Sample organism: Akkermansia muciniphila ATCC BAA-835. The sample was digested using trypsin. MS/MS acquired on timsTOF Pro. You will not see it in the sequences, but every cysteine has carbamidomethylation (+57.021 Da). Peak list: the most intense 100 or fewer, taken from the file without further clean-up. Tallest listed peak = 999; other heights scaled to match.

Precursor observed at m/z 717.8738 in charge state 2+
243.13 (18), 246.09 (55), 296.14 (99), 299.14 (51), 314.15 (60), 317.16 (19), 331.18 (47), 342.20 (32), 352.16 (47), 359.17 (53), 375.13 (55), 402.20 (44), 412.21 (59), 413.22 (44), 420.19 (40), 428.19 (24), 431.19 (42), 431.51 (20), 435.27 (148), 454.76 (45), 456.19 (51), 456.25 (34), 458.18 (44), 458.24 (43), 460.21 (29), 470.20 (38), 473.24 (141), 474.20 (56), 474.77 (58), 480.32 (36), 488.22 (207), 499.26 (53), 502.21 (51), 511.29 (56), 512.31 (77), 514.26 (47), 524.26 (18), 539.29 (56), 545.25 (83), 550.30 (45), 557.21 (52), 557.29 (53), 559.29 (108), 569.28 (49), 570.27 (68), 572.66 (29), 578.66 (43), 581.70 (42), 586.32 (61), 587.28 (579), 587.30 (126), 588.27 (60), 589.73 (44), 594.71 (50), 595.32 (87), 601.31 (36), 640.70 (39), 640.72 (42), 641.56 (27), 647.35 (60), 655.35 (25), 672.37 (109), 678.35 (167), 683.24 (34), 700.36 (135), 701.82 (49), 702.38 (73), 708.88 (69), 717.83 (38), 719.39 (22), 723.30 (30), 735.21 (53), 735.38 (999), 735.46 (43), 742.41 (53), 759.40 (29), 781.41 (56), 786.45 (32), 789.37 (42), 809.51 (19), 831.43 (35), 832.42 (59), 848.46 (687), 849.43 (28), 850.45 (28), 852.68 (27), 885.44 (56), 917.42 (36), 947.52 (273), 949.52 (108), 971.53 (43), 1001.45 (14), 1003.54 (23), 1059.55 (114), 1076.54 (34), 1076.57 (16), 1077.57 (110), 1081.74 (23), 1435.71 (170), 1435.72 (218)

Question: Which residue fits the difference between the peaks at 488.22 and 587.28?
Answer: It works out to 99.06, which fits valine (V) (residue mass 99.07).

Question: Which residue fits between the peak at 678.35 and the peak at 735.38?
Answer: The spacing of 57.03 matches glycine (G), whose residue mass is 57.02.

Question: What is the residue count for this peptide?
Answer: Length: 13 residues.

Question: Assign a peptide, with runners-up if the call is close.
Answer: GGMLEVLGQDFIR
Assignment confidence: 0.99

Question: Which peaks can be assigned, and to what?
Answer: 735.38: y6 | 848.46: y7 | 587.28: b6 | 947.52: y8 | 488.22: b5 | 678.35: y5 | 435.27: y3 | 473.24: int(MLEV) | 700.36: b7 | 1059.55: y9-NH3 | 672.37: a7 | 559.29: a6 | 595.32: y10²⁺ | 708.88: precursor-H2O²⁺ | 586.32: y10-H2O²⁺ | 885.44: b9 | 246.09: b3 | 359.17: b4 | 569.28: b6-H2O | 550.30: y4 | 431.19: int(GMLE) | 470.20: b5-H2O | 831.43: y7-NH3 | 342.20: int(LEV) | 1076.57: y9

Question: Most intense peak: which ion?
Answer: The ion at m/z 735.38 is y6, corresponding to the last 6 residues (GQDFIR), charge 1+.

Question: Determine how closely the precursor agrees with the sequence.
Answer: Using the theoretical m/z of 717.8741, one obtains an error of -0.4 ppm.

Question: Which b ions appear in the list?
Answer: b3, b4, b5, b6, b7 and b9.

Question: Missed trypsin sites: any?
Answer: None were missed.